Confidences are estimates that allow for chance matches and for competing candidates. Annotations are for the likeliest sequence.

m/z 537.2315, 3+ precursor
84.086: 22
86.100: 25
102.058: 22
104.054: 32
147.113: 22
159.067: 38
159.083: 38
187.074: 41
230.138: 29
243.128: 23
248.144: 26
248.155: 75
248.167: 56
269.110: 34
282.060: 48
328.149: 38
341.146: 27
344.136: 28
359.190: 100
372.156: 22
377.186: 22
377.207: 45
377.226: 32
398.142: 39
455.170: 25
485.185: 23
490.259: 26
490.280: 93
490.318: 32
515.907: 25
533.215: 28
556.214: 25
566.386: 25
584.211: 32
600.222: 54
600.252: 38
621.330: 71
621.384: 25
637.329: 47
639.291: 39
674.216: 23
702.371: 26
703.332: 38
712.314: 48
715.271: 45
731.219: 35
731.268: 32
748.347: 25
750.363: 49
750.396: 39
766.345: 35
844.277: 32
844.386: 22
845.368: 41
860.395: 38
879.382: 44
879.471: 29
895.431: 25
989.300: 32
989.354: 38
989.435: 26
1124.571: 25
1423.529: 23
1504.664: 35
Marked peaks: y1 +K (147.113) | y2 +T (248.155) | y3 +E (377.207) | y4 +I (490.280) | y5 +M (621.330) | y6 +E (750.363) | y7 +E (879.382) | y11²⁺ (712.314) | b2 +DA (187.074) | b4 +MH (455.170) | b5 +E (584.211) | b6 +M(ox) (731.268) | b8 +EE (989.354) | y3-H2O (359.190) | a5 (556.214) | int(MHE) (398.142) | immonium M (104.054)
Matches:
1) DAMHEM(ox)EEMIETK, probability 75%
2) DAMHEMEEM(ox)IETK, probability 20%

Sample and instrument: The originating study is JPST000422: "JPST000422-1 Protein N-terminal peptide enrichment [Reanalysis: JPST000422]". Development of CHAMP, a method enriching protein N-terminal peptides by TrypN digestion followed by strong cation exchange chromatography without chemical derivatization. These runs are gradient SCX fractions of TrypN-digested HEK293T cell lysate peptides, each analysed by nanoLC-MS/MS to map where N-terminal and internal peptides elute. Conditions of this sample: run type: fraction series; organism: Homo sapiens; strain: HEK293T; material: cells; extract: TrypN digest, SCX salt gradient fractionation; fraction: SCX fraction 27. The proteins had been digested by trypsin. Instrument used: Orbitrap Fusion Lumos.